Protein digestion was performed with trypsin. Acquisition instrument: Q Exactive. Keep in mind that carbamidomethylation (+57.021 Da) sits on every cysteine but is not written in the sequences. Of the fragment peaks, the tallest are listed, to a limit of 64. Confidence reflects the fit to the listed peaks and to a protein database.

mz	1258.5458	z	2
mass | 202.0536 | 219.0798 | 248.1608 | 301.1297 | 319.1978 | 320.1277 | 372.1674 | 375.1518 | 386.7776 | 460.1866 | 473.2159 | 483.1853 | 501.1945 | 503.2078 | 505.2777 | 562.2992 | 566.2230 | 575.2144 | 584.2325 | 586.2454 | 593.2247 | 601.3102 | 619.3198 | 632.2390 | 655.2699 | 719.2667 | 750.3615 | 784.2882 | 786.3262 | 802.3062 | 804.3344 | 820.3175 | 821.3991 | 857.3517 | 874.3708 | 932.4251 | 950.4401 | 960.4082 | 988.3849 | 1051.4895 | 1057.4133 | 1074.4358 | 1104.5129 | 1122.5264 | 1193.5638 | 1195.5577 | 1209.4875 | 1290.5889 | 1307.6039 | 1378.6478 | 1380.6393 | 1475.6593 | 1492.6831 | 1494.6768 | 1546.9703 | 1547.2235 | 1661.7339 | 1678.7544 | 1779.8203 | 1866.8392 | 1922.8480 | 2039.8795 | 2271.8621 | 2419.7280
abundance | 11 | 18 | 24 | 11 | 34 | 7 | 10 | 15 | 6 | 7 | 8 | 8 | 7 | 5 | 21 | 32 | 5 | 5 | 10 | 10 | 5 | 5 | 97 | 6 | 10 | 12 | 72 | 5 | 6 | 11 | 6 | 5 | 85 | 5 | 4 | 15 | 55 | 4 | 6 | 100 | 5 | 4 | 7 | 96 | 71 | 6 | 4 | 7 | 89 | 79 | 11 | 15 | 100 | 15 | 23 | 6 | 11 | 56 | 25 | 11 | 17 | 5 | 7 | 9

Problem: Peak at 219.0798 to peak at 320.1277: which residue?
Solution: Here the gap is 101.0479, a match for threonine (T) with its residue mass of 101.0477.

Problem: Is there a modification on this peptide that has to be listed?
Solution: Reportable modification: yes; oxidation on M2.

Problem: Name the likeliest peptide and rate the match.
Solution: AM(+15.99)TGTDGSTWNANAATEAMGGWATK, 0.99

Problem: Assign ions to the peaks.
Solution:
| m/z | ion |
|---|---|
| 219.0798 | b2 |
| 248.1608 | y2 |
| 301.1297 | int(WN) |
| 319.1978 | y3 |
| 320.1277 | b3 |
| 372.1674 | int(WNA) |
| 375.1518 | int(TGTD) |
| 460.1866 | b5-H2O |
| 473.2159 | int(TWNA) |
| 505.2777 | y4 |
| 562.2992 | y5 |
| 575.2144 | b6-H2O |
| 586.2454 | b7-CH4SO |
| 593.2247 | b6 |
| 601.3102 | y6-H2O |
| 619.3198 | y6 |
| 632.2390 | b7-H2O |
| 719.2667 | b8-H2O |
| 750.3615 | y7 |
| 820.3175 | b9-H2O |
| 821.3991 | y8 |
| 932.4251 | y9-H2O |
| 950.4401 | y9 |
| 960.4082 | b10-CH4SO |
| 1051.4895 | y10 |
| 1104.5129 | y11-H2O |
| 1122.5264 | y11 |
| 1193.5638 | y12 |
| 1209.4875 | b12 |
| 1290.5889 | y13-NH3 |
| 1307.6039 | y13 |
| 1378.6478 | y14 |
| 1475.6593 | y15-NH3 |
| 1492.6831 | y15 |
| 1661.7339 | y16-NH3 |
| 1678.7544 | y16 |
| 1779.8203 | y17 |
| 1866.8392 | y18 |